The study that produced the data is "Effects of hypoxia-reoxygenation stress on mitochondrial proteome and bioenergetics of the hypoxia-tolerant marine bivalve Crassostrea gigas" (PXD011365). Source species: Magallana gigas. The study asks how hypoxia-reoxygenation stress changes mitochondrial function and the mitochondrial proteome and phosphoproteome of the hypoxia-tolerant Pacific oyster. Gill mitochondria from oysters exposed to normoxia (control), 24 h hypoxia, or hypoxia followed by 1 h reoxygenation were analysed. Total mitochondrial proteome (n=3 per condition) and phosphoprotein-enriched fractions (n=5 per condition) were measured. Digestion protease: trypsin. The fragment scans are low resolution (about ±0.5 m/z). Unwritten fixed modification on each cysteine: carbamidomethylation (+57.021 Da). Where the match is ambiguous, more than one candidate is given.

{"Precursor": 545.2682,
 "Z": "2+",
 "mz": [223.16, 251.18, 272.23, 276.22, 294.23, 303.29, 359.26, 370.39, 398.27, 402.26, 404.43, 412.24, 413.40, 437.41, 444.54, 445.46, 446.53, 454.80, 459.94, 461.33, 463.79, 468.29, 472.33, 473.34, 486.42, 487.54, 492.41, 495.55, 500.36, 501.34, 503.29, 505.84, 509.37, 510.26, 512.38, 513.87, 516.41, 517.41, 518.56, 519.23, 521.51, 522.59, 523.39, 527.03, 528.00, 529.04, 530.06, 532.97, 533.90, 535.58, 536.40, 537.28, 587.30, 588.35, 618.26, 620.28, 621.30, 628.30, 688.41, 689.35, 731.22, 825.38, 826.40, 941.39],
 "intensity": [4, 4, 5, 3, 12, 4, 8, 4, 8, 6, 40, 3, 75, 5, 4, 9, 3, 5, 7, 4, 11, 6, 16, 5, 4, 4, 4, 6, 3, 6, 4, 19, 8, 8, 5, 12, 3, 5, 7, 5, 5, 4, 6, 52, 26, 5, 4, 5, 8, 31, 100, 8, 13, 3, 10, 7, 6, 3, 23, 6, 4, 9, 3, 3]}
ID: YTHTDLSPR
Estimated probability: 99%
Precursor error: -3.0 ppm; Matched intensity: 50%; Precursor neutral mass: 1088.522 Da; Order not fixed by the main ion series: P8-R9
Peak assignments: {"272.23": "y2", "294.23": "y5++", "359.26": "y3", "402.26": "b3", "404.43": "y7-H2O++", "413.40": "y7++", "463.79": "y8++", "472.33": "y4", "473.34": "y4 13C", "503.29": "b4", "536.40": "p-H2O++", "587.30": "y5", "588.35": "y5 13C", "618.26": "b5", "688.41": "y6", "689.35": "y6 13C", "825.38": "y7", "826.40": "y7 13C"}